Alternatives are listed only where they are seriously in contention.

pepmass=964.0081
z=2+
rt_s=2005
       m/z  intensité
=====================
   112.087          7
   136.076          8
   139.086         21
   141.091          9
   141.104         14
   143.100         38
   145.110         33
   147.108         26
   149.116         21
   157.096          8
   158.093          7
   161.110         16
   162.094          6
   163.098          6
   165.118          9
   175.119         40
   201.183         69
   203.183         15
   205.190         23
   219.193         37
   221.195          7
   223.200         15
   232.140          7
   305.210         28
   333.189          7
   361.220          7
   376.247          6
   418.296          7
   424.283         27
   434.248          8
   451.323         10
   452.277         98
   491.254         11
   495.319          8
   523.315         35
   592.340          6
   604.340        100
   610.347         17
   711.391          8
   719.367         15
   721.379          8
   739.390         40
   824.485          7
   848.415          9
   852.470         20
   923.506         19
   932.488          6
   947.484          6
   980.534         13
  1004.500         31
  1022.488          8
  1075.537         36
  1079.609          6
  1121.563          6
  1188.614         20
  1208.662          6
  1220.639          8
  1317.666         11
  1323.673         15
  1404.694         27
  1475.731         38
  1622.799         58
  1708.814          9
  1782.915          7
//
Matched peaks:
  175.119 y1
  232.140 y2
  333.189 y3
  491.254 y5
  604.340 y6
  719.367 y7
  848.415 y8
  947.484 y9
  1004.500 y10
  1075.537 y11
  1188.614 y12
  1317.666 y13
  1404.694 y14
  1475.731 y15
  452.277 b1
  523.315 b2
  610.347 b3
  739.390 b4
  852.470 b5
  923.506 b6
  980.534 b7
  1079.609 b8
  1208.662 b9
  1323.673 b10
  158.093 y1-NH3
  592.340 b3-H2O
  721.379 b4-H2O
  424.283 a1
  495.319 a2
  824.485 a5
  157.096 internal-GV
  112.087 Imm-R-NH3
  305.210 cleaved tag
ID: (itraq8)-FASEIAGVEDLGTTGR
Reliability: 0.99
PTMs: an iTRAQ 8-plex tag on the N-terminus
Molecular formula: C76[13C]7H135N22[15N]O29
Theoretical neutral mass: 1926.0001 Da
Error: +0.8 ppm
Share of listed intensity explained: 58%
Backbone bonds with an ion: 14 of 15
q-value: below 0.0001

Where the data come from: The sample was prepared from Acanthochromis polyacanthus. Experimental condition: material: whole brain; time: juvenile, 5 weeks old; extract: protein, tryptic peptides, SCX fractionated; mixed channels: control and elevated CO2 (short-term, long-term, inter-generational) for sensitive and tolerant parental phenotypes. Enzyme used for proteolysis: trypsin. The peptides were measured on Q Exactive HF.